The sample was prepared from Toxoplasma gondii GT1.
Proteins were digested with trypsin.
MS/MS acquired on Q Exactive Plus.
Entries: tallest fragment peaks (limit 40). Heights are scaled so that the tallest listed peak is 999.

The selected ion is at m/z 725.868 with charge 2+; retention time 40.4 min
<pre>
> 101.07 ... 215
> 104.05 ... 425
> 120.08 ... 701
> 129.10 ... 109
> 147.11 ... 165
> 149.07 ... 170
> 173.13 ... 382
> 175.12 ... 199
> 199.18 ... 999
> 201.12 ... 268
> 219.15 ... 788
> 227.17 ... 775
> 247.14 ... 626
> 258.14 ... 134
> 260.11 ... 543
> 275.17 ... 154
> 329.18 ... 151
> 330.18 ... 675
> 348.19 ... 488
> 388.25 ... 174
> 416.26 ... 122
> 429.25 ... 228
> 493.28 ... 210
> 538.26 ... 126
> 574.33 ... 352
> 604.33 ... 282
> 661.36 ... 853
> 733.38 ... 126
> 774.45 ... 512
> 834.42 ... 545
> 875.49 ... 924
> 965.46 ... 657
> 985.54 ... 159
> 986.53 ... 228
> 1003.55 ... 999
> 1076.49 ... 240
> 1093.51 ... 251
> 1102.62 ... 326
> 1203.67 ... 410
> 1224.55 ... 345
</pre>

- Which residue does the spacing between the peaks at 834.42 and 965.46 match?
  The residue mass of methionine (M) is 131.04, which matches the gap of 131.04.

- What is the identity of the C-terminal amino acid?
  K = lysine.

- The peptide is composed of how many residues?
  Its length is 12 residues.

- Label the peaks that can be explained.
  147.11 -> y1 +K | 275.17 -> y2 +Q | 388.25 -> y3 +L | 604.33 -> y5 +SE | 733.38 -> y6 +E | 834.42 -> y7 +T | 965.46 -> y8 +M | 1093.51 -> y9 +Q | 1224.55 -> y10 +M | 227.17 -> b2 +LL | 129.10 -> y1-H2O | 258.14 -> y2-NH3 | 1076.49 -> y9-NH3 | 538.26 -> y9-H2O++ | 199.18 -> a2 | 101.07 -> imm Q | 104.05 -> imm M

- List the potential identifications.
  {"LLMQMTESELQK": "very high"}